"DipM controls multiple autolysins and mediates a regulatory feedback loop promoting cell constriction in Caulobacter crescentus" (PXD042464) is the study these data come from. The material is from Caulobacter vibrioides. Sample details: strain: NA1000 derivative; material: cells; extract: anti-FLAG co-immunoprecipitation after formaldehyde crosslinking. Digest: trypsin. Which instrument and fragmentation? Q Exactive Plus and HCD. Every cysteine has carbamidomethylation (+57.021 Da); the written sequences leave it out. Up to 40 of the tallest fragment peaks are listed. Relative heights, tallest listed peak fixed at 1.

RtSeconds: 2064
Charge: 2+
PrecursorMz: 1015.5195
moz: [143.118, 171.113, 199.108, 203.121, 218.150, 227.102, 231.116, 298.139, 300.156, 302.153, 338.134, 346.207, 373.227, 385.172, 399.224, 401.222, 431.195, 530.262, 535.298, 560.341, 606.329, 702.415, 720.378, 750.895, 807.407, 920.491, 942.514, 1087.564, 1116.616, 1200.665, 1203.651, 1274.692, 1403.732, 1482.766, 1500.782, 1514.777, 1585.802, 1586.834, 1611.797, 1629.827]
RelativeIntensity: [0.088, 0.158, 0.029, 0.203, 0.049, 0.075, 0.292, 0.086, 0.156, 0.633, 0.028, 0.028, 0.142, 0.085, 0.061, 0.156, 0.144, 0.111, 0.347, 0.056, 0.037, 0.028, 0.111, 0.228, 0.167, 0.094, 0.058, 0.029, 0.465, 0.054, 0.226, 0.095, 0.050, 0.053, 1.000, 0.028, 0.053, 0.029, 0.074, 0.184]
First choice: MVAVEPEASPVLSGGAPGPHK [high, 99%]
Mods: none | Chemical formula: C89H144N24O28S | Error: -2.9 ppm | Bonds covered: 13 of 20 | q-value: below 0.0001 | Organism: Caulobacter vibrioides | Observed mass: 2029.024 Da | Order taken from the database: M1-V2, P10-V11, P17-K21
Interpreted peaks: 143.118 internal VA-CO; 171.113 internal VA; 199.108 internal EP-CO; 203.121 a2; 227.102 internal EP; 231.116 b2; 298.139 internal PEA; 300.156 internal AVE; 302.153 b3; 373.227 a4; 385.172 internal PEAS; 399.224 internal VAVE; 401.222 b4; 530.262 b5; 535.298 y5; 606.329 y6; 720.378 y8; 750.895 y16++; 807.407 y9; 920.491 y10; 1116.616 y12; 1203.651 y13; 1274.692 y14; 1403.732 y15; 1482.766 y16-H2O; 1500.782 y16; 1611.797 y17-H2O; 1629.827 y17
Likely also present: KTTIAQDALEQQAATLQAK (2+), giving 218.150 y2; 346.207 y3; 560.341 y5; 702.415 y7; 1200.665 y11; 1514.777 y14